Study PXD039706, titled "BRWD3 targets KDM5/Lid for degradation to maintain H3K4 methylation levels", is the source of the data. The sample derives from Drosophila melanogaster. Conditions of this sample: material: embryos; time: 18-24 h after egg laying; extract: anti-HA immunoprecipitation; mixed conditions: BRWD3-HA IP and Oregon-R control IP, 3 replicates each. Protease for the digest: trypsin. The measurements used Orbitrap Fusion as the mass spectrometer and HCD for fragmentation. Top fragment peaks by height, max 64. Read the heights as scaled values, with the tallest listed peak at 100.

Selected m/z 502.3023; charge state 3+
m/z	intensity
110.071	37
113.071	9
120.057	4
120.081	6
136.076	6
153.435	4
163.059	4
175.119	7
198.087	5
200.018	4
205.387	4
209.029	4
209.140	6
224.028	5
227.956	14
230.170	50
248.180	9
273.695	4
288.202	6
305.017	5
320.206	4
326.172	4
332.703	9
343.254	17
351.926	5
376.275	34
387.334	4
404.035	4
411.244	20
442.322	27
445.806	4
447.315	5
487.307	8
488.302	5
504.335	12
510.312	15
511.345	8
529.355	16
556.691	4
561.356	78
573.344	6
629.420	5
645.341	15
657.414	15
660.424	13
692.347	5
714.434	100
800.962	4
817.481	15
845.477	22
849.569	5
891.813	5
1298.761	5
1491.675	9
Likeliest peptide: (tmt)-LVSQGMVGQK(tmt)
Match confidence: very strong
Close rivals: nothing close
PTMs: a TMT 6/10/11-plex tag on the N-terminus and a TMT 6/10/11-plex tag on K10; Chemical formula: C60[13C]8H119N15[15N]2O18S; Explained intensity: 60%; Cleavages seen: 9 of 9; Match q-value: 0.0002; From protein: RuvB-like helicase 2 (rept, Q9V3K3); Neutral mass: 1503.885 Da
Fragment annotation: 714.434 -> b5, 561.356 -> y3, 230.170 -> tag ion, 376.275 -> y1, 442.322 -> b2, 845.477 -> b6, 343.254 -> b1, 529.355 -> b3, 817.481 -> a6, 657.414 -> b4, 660.424 -> y4, 504.335 -> y2, 487.307 -> y2-NH3, 511.345 -> b3-H2O, 629.420 -> a4